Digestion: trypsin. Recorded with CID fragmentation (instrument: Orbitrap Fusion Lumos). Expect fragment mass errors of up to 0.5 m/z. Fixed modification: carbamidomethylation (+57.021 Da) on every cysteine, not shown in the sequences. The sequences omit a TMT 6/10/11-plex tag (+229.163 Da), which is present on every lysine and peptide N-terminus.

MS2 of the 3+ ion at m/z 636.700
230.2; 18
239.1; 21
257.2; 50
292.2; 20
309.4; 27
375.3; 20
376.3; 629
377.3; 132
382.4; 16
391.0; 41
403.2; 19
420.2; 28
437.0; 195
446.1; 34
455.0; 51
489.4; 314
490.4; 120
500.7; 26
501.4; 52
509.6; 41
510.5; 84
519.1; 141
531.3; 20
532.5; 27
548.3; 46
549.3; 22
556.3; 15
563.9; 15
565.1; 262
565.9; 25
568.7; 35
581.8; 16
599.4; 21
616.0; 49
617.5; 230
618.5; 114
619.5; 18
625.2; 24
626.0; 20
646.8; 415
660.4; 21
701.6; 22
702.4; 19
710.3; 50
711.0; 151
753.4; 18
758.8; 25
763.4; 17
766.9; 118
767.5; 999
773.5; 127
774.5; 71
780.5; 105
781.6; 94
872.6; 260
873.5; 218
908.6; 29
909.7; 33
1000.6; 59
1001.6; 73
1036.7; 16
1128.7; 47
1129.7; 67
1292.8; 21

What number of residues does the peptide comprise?
12 amino acid residues.

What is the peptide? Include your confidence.
VSDELVQQYQIK
Estimated confidence: high, 99%

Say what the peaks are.
376.3 (y1+); 646.8 (b9++); 489.4 (y2+); 565.1 (b8++); 872.6 (b6+); 617.5 (y3+); 437.0 (b6++); 519.1 (y6++); 377.3 (y1+ iso1); 773.5 (b5+); 490.4 (y2+ iso1); 766.9 (b11++); 618.5 (y3+ iso1); 780.5 (y4+); 510.5 (y6-NH3++); 774.5 (b5+ iso1); 1000.6 (b7+); 455.0 (y5++); 710.3 (b10++); 1128.7 (b8+); 391.0 (y4++); 908.6 (y5+); 309.4 (y3++); 625.2 (y8++); 701.6 (b10-H2O++); 599.4 (y3-H2O+); 660.4 (b4+); 1036.7 (y6+)

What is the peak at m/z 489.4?
The peak at m/z 489.4 is the ion y2+, which here means the last 2 residues (IK), charge 1+.

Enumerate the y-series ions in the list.
y1, y2, y3, y4, y5, y6 and y8.

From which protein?
Mediator of RNA polymerase II transcription subunit 13 (MED13, Q9UHV7), residues 667 to 678.

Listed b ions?
b4, b5, b6, b7, b8, b9, b10 and b11.